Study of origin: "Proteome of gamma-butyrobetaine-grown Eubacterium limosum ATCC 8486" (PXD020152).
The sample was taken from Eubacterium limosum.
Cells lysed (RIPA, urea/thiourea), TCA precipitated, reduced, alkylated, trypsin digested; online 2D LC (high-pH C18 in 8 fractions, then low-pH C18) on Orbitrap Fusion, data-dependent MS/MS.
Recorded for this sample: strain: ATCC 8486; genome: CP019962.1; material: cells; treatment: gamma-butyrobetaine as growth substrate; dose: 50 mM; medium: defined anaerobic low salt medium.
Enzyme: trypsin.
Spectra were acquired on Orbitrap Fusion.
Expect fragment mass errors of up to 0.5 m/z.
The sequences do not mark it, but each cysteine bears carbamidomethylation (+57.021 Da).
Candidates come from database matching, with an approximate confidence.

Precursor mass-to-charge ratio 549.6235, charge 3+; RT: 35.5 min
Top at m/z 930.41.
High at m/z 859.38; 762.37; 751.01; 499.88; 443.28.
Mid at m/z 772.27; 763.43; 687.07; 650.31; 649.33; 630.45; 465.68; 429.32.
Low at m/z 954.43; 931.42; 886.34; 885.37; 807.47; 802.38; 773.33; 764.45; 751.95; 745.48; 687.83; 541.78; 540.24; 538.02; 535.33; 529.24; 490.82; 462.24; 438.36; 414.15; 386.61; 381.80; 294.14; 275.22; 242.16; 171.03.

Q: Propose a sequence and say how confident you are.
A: HEVYQDILNFIQK
Conf.: 0.99

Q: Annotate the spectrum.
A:
275.22 y2
381.80 y6²⁺
386.61 b6²⁺
438.36 y7²⁺
443.28 b7²⁺
490.82 b8-H2O²⁺
499.88 b8²⁺
529.24 b4
535.33 y4
630.45 b10²⁺
649.33 y5
687.07 b11²⁺
745.48 y6-NH3
751.01 b12²⁺
762.37 y6
763.43 y6 isotope
772.27 b6
773.33 b6 isotope
885.37 b7

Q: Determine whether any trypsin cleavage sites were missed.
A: Count: 0.

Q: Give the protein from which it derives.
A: Alpha/beta hydrolase (B2M23_08900, A0AAC9W340), residues 295 to 307 (other genes whose proteins hold it: 1).